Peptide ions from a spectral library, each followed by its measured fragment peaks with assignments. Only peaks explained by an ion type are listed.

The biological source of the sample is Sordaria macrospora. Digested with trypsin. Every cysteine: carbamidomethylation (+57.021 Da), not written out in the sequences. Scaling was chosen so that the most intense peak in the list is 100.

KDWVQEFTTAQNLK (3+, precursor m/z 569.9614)
{129.102, 33%} y1-H2O
{130.086, 12%} y1-NH3
{147.112, 11%} y1
{159.091, 5%} Imm-W
{173.092, 6%} TA internal
{226.119, 8%} b2-H2O
{228.135, 8%} VQ internal
{243.110, 6%} QN internal
{244.129, 19%} b2
{249.123, 12%} FT internal
{258.110, 17%} QE internal
{260.198, 8%} y2
{302.113, 18%} DW internal
{314.146, 11%} AQN internal
{357.214, 5%} y3-NH3
{374.240, 21%} y3
{401.181, 5%} DWV internal
{413.182, 5%} b3-NH3
{415.195, 8%} TAQN internal
{430.207, 9%} b3
{484.285, 4%} y4-H2O
{485.273, 18%} y4-NH3
{501.280, 8%} a4
{502.298, 22%} y4
{512.249, 5%} b4-NH3
{529.278, 44%} b4
{573.336, 69%} y5
{640.311, 13%} b5-NH3
{656.372, 4%} y6-H2O
{657.336, 29%} b5
{674.383, 100%} y6
{757.417, 4%} y7-H2O
{768.366, 9%} b6-H2O
{769.356, 12%} b6-NH3
{775.431, 87%} y7
{786.376, 73%} b6
{904.481, 4%} y8-H2O
{922.495, 21%} y8
{933.446, 18%} b7
{1016.486, 10%} b8-H2O
{1051.537, 12%} y9
Match probability: 99%

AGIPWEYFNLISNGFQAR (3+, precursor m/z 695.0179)
{175.118, 5%} y1
{201.123, 2%} IS internal
{242.149, 1%} b3
{246.155, 3%} y2
{256.145, 6%} PW-CO internal
{259.104, 1%} SNG internal
{262.120, 5%} FN internal
{284.139, 9%} PW internal
{316.127, 1%} WE internal
{357.191, 1%} y3-NH3
{374.215, 5%} y3
{413.181, 13%} PWE internal
{425.183, 2%} YFN internal
{521.284, 7%} y4
{538.268, 2%} YFNL internal
{576.243, 9%} PWEY internal
{578.306, 14%} y5
{675.321, 2%} y6-NH3
{692.346, 20%} y6
{723.310, 2%} PWEYF internal
{761.362, 2%} y7-H2O
{762.356, 16%} y7-NH3
{779.378, 100%} y7
{837.352, 14%} PWEYFN internal
{874.440, 1%} y8-H2O
{875.434, 7%} y8-NH3
{892.462, 28%} y8
{1005.547, 3%} y9
{1061.469, 2%} b9-NH3
{1119.582, 2%} y10
{1191.570, 4%} b10
{1266.644, 2%} y11
Match probability: 99%

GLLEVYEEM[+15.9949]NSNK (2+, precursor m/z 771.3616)
{129.102, 7%} y1-H2O
{136.075, 10%} Imm-Y
{143.118, 23%} a2
{147.113, 4%} y1
{171.113, 29%} b2
{201.124, 6%} EV-CO internal
{215.139, 12%} LE-CO internal
{229.118, 5%} EV internal
{243.133, 49%} LE internal
{261.156, 7%} y2
{284.196, 43%} b3
{293.114, 5%} YE internal
{342.200, 10%} LEV internal
{348.186, 8%} y3
{385.244, 15%} a4
{395.228, 3%} b4-H2O
{413.239, 34%} b4
{422.155, 2%} YEE internal
{462.230, 12%} y4
{484.311, 9%} a5
{512.305, 7%} b5
{545.268, 6%} y5-CH4SO
{609.268, 14%} y5
{674.307, 12%} y6-CH4SO
{720.290, 2%} y6-H2O
{738.302, 27%} y6
{803.350, 17%} y7-CH4SO
{849.333, 7%} y7-H2O
{867.350, 36%} y7
{933.458, 2%} b8
{966.413, 63%} y8-CH4SO
{1012.402, 7%} y8-H2O
{1013.384, 9%} y8-NH3
{1030.412, 100%} y8
{1065.488, 29%} y9-CH4SO
{1111.464, 2%} y9-H2O
{1129.483, 54%} y9
{1194.532, 14%} b10
{1240.504, 7%} y10-H2O
{1258.530, 24%} y10
Match probability: 99%

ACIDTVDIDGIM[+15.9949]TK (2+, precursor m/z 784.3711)
{129.102, 12%} y1-H2O
{133.042, 6%} Imm-C(cam)
{147.112, 12%} y1
{201.121, 4%} TV internal
{204.079, 20%} a2
{229.116, 4%} ID internal
{232.074, 100%} b2
{248.158, 5%} y2
{330.164, 5%} IDT internal
{331.194, 4%} y3-CH4SO
{345.156, 5%} b3
{389.144, 10%} CID internal
{395.194, 21%} y3
{460.181, 9%} b4
{501.299, 10%} y5-CH4SO
{561.228, 5%} b5
{565.303, 26%} y5
{680.331, 20%} y6
{793.415, 16%} y7
{908.440, 45%} y8
{1007.499, 33%} y9
{1060.458, 4%} b10
{1108.552, 22%} y10
{1159.573, 26%} y11-CH4SO
{1205.550, 4%} y11-H2O
{1223.588, 34%} y11
{1336.671, 18%} y12
Match probability: 99%

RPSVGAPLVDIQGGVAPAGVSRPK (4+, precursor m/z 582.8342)
{169.096, 4%} AP internal
{183.148, 4%} PL-CO internal
{186.087, 1%} QG internal
{201.123, 13%} DI-CO internal
{211.143, 3%} PL internal
{214.118, 9%} GGV internal
{215.102, 2%} VD internal
{229.118, 2%} DI internal
{242.150, 3%} IQ internal
{243.108, 1%} QGG internal
{244.165, 2%} y2
{284.662, 2%} b6++
{285.155, 4%} GGVA internal
{297.155, 8%} APAG internal
{324.166, 1%} b3-NH3
{342.176, 2%} QGGV internal
{357.175, 1%} DIQ internal
{425.237, 12%} PLVD internal
{487.299, 8%} y4
{496.778, 2%} b10++
{497.283, 6%} b5
{540.326, 13%} a6
{550.310, 2%} b6-H2O
{568.319, 69%} b6
{586.363, 2%} y5
{603.340, 1%} y13-H2O++
{643.389, 19%} y6
{665.372, 13%} b7
{714.430, 11%} y7
{726.406, 2%} y15++
{750.464, 15%} a8
{778.456, 52%} b8
{794.458, 2%} y8-NH3
{811.478, 100%} y8
{877.530, 7%} b9
{882.515, 38%} y9
{975.523, 1%} b10-NH3
{992.549, 61%} b10
{1038.593, 4%} y11
{1095.624, 25%} y12
{1206.662, 7%} y13-NH3
{1223.676, 9%} y13
{1550.859, 3%} y16
Match probability: 99%